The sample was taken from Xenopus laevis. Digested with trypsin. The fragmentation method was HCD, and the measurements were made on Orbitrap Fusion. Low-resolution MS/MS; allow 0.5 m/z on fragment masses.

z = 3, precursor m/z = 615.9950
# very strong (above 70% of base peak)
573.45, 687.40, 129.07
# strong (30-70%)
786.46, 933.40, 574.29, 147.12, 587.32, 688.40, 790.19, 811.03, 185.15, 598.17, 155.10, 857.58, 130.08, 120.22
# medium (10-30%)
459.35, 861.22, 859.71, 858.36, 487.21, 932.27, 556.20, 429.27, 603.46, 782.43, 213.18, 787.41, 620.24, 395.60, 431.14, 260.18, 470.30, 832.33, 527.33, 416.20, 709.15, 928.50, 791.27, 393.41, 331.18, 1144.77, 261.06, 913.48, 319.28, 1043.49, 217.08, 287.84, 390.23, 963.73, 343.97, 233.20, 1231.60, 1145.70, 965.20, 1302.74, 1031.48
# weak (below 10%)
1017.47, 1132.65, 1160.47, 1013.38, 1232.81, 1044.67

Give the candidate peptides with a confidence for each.
GAPGFNASTDAAVLDKAIK
Match confidence: 99%
Close rivals: none found

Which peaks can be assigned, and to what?
* 147.12 = y1
* 260.18 = y2
* 331.18 = y3
* 459.35 = y4
* 287.84 = y5++
* 687.40 = y6
* 786.46 = y7
* 857.58 = y8
* 928.50 = y9
* 1144.77 = y11
* 1231.60 = y12
* 1302.74 = y13
* 709.15 = y14++
* 782.43 = y15++
* 811.03 = y16++
* 859.71 = y17++
* 129.07 = b2
* 393.41 = b9-H2O++
* 587.32 = a7
* 1043.49 = y10 or b12-NH3
* 120.22 = imm F
* 688.40 = y6 iso1
* 787.41 = y7 iso1
* 1145.70 = y11 iso1